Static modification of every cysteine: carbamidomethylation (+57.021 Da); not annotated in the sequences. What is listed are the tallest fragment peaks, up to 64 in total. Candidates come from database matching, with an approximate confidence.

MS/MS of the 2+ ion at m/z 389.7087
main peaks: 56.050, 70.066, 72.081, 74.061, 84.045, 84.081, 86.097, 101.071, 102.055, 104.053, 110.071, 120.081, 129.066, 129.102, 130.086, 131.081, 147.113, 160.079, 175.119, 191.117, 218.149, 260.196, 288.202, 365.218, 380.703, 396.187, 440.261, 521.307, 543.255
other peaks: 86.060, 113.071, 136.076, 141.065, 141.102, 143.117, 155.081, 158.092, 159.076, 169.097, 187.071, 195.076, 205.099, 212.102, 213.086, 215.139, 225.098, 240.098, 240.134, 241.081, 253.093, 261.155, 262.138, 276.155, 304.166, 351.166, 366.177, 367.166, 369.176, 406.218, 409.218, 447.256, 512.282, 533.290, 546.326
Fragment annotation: 147.113 [y1], 218.149 [y2], 365.218 [y3], 521.307 [y5], 261.155 [y5++], 129.102 [y1-H2O], 130.086 [y1-NH3], 447.256 [y4-NH3], 240.098 [b2-H2O], 241.081 [b2-NH3], 396.187 [b4-H2O], 543.255 [b5-H2O], 101.071 [a1], 380.703 [precursor-H2O++], 304.166 [int. GVF], 72.081 [immonium V], 84.045 [immonium E-H2O], 84.081 [immonium K-NH3], 102.055 [immonium E], 120.081 [immonium F]
Rank 1: QEGVFAK
Certainty: 98%
Modifications: none | Molecular formula: C35H55N9O11 | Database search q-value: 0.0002 | From protein: Fatty acid synthase (Fasn, P19096) | Protein's organism: Mus musculus

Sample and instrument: The sample originates from Mus musculus. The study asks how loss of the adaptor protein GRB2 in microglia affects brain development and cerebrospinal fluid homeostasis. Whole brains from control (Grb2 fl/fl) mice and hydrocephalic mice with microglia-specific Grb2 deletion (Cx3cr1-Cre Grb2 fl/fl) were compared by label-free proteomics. Proteins were subjected to digestion with trypsin. How were the spectra acquired? On Q Exactive Plus, using HCD.